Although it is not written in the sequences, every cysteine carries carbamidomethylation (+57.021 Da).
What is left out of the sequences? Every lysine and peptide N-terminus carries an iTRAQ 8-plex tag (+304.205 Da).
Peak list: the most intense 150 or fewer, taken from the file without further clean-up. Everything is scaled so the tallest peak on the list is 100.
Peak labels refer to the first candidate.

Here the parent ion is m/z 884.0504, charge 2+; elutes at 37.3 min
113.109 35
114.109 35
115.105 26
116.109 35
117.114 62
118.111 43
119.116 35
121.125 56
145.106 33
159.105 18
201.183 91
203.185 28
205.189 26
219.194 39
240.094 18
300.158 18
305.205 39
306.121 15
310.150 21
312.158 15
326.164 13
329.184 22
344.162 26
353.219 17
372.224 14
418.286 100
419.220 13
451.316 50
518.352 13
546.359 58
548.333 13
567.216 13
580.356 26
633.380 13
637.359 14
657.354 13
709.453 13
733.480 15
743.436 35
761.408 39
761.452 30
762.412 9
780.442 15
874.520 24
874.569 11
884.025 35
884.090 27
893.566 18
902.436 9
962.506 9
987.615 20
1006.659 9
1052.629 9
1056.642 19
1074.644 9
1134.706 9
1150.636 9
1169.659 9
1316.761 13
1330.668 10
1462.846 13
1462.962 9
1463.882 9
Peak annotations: y1 +K 451.316; y2 +E 580.356; y5 +LSI 893.566; y6 +L 1006.659; y7 +Q 1134.706; b2 +LQ 546.359; b3 +S 633.380; b4 +Q 761.452; b5 +L 874.520; b6 +L 987.615; b7 +S 1074.644; b9 +IE 1316.761; b4-H2O 743.436; b7-H2O 1056.642; a2 518.352; internal-SQL 329.184; reporter 113.109; reporter 114.109; reporter 115.105; reporter 116.109; reporter 117.114; reporter 118.111; reporter 119.116
Ranked matches:
1. LQSQLLSIEK, 0.65
2. LQSQLLSLEK, 0.35
Observed mass: 1766.086 Da

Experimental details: Organism of origin: Rattus norvegicus. Proteolytic enzyme: trypsin. These spectra were measured on TripleTOF 5600.